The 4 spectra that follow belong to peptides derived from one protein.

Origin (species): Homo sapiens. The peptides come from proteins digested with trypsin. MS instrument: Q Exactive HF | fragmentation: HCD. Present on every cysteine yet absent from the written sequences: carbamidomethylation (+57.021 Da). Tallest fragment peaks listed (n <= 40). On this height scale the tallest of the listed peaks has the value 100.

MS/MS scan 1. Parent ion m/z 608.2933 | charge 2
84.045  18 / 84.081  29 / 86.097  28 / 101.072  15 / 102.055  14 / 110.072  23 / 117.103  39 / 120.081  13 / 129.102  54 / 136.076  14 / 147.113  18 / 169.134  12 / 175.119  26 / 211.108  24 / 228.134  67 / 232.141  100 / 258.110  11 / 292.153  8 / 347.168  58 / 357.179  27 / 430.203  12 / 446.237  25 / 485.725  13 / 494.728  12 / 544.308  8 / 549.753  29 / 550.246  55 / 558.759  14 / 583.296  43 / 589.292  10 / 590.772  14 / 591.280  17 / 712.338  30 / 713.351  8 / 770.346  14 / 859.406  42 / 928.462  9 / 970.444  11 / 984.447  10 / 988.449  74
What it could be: {"VQEFEHVN(deam)GR": "99%"}
Fragment annotation: {"175.119": "y1", "232.141": "y2", "347.168": "y3", "446.237": "y4", "583.296": "y5", "292.153": "y5(2+)", "712.338": "y6", "859.406": "y7", "430.203": "y7(2+)", "988.449": "y8", "494.728": "y8(2+)", "558.759": "y9(2+)", "228.134": "b2", "357.179": "b3", "770.346": "b6", "984.447": "b8", "970.444": "y8-18", "485.725": "y8-18(2+)", "549.753": "y9-18(2+)", "550.246": "y9-17(2+)", "211.108": "b2-17", "258.110": "QE internal", "84.045": "imm. E-18", "101.072": "imm. Q", "102.055": "imm. E", "110.072": "imm. H", "120.081": "imm. F"}

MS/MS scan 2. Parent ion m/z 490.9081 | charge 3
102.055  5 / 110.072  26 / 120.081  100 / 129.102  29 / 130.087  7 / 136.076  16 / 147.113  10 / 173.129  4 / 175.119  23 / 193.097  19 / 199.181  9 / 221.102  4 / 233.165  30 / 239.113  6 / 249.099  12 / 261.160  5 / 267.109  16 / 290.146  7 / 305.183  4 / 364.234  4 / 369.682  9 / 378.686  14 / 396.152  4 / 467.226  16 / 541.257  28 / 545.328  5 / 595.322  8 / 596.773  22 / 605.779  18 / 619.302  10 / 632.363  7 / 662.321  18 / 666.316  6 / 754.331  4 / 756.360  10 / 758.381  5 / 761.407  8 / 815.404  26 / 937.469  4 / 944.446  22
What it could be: {"FLEHEGYKYER": "99%"}
Fragment annotation: {"175.119": "y1", "467.226": "y3", "595.322": "y4", "758.381": "y5", "815.404": "y6", "944.446": "y7", "541.257": "y8(2+)", "605.779": "y9(2+)", "662.321": "y10(2+)", "261.160": "b2", "596.773": "y9-18(2+)", "233.165": "a2", "239.113": "EH-28 internal", "249.099": "EH-18 internal", "267.109": "EH internal", "396.152": "EHE internal", "102.055": "imm. E", "110.072": "imm. H", "120.081": "imm. F", "136.076": "imm. Y"}

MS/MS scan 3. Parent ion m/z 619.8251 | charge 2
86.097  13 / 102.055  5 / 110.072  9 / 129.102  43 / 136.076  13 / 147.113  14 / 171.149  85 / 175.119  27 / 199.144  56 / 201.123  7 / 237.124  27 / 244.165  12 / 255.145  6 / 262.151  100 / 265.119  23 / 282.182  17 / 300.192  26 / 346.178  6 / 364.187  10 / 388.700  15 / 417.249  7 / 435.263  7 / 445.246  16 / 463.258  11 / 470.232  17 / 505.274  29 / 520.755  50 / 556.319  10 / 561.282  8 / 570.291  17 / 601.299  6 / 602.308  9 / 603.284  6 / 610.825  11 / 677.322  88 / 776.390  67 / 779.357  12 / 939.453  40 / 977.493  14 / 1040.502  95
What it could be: {"VVTYVGDKDSR": "99%"}
Fragment annotation: {"175.119": "y1", "262.151": "y2", "505.274": "y4", "677.322": "y6", "776.390": "y7", "388.700": "y7(2+)", "939.453": "y8", "470.232": "y8(2+)", "1040.502": "y9", "520.755": "y9(2+)", "570.291": "y10(2+)", "199.144": "b2", "300.192": "b3", "463.258": "b4", "977.493": "b9", "561.282": "y10-18(2+)", "282.182": "b3-18", "445.246": "b4-18", "171.149": "a2", "435.263": "a4", "610.825": "precursor-18(2+)", "201.123": "VT internal", "237.124": "TY-28 internal", "265.119": "TY internal", "346.178": "VTY-18 internal", "364.187": "VTY internal", "136.076": "imm. Y"}

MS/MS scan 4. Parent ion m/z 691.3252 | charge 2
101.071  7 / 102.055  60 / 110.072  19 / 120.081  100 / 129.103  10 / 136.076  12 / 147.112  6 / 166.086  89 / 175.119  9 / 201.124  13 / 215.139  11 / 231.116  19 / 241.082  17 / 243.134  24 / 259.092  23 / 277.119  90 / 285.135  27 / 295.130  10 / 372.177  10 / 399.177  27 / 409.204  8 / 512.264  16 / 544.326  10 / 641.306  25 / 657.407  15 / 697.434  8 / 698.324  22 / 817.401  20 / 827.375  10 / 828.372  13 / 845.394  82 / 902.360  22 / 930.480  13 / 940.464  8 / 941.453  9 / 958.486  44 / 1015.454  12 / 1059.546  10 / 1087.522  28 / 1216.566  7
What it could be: {"FHNLEGFLEEF": "99%"}
Fragment annotation: {"166.086": "y1", "295.130": "y2", "285.135": "b2", "399.177": "b3", "512.264": "b4", "641.306": "b5", "698.324": "b6", "845.394": "b7", "958.486": "b8", "1087.522": "b9", "1216.566": "b10", "277.119": "y2-18", "828.372": "b7-17", "940.464": "b8-18", "941.453": "b8-17", "817.401": "a7", "930.480": "a8", "215.139": "LE-28 internal", "241.082": "EE-18 internal", "243.134": "LE internal", "259.092": "EE internal", "372.177": "LEE internal", "102.055": "imm. E", "110.072": "imm. H", "120.081": "imm. F"}

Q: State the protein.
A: Chromodomain-helicase-DNA-binding protein 4 (CHD4, Q14839).